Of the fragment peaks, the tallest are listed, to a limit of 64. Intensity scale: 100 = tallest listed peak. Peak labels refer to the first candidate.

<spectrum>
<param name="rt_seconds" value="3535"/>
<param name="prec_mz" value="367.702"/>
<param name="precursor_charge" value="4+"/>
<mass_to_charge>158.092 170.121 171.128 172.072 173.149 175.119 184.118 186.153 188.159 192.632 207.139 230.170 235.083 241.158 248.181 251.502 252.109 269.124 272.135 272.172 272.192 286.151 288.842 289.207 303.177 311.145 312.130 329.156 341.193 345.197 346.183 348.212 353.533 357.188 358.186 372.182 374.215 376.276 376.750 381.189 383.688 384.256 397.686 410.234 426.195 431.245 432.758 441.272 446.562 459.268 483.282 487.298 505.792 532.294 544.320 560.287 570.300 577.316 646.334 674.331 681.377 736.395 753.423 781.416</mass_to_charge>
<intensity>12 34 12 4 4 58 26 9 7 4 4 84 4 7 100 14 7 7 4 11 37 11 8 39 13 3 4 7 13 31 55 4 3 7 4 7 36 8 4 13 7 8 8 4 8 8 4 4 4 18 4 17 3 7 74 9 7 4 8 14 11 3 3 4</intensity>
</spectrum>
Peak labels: 230.170 cleaved tag; 175.119 y1+; 374.215 y3+; 487.298 y4+; 303.177 y2+; 341.193 y6++; 158.092 y1-NH3+; 286.151 y2-NH3+; 681.377 y6+; 357.188 y3-NH3+
Match: (tmt)-LSNENHGIAQR (prob. 0.99)
Molecular formula: C58[13C]4H103N20[15N]O20; Calculated monoisotopic mass: 1466.7793 Da; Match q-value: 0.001; Protein match: Inter-alpha-trypsin inhibitor heavy chain H2 (ITIH2, P19823); Position in protein: 465-475; Taxon: Homo sapiens

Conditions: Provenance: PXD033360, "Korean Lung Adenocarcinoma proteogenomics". Sample source (organism): Homo sapiens. Recorded for this sample: material: lung tissue; clinical group: never-smoker lung adenocarcinoma without EGFR or ALK alteration; extract: tryptic peptides, high-pH reversed-phase fraction, global proteome; fraction: 12. Digestion protease: trypsin. Spectra were acquired by HCD fragmentation; the instrument was Q Exactive.